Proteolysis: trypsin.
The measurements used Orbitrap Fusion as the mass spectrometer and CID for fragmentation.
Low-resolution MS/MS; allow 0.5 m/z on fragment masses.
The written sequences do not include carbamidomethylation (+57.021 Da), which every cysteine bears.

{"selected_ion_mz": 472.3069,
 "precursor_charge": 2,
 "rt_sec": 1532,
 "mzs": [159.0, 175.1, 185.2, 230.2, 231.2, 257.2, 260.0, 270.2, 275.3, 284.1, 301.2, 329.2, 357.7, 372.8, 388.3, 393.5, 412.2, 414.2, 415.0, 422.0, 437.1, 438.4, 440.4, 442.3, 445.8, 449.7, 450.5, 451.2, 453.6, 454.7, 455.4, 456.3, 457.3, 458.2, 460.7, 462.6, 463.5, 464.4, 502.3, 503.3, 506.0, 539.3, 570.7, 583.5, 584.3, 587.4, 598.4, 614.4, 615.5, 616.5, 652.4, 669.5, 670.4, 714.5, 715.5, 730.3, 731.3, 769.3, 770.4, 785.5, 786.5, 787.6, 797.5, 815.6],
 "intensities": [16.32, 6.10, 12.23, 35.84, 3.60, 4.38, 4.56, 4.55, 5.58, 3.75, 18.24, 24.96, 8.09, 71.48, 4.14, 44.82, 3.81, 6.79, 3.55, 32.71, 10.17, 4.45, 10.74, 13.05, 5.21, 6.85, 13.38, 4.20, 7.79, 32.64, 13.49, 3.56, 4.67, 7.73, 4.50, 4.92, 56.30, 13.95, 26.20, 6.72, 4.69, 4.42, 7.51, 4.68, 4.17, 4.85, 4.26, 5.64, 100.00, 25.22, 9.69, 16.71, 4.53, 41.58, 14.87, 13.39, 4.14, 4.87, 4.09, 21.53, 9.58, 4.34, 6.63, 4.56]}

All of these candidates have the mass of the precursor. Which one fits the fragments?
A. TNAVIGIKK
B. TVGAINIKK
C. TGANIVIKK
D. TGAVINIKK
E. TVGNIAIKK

D, that is, TGAVINIKK.

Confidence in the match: firm, 99%
Peak labels:
159.0	b2
230.2	b3
257.2	y2-H2O
275.3	y2
301.2	a4
329.2	b4
388.3	y3
393.5	y7++
422.0	y8++
442.3	b5
463.5	precursor-H2O++
502.3	y4
503.3	y4 13C
539.3	b6-NH3
598.4	y5-NH3
615.5	y5
616.5	y5 13C
652.4	b7-NH3
669.5	b7
670.4	b7 13C
714.5	y6
715.5	y6 13C
785.5	y7
786.5	y7 13C
797.5	b8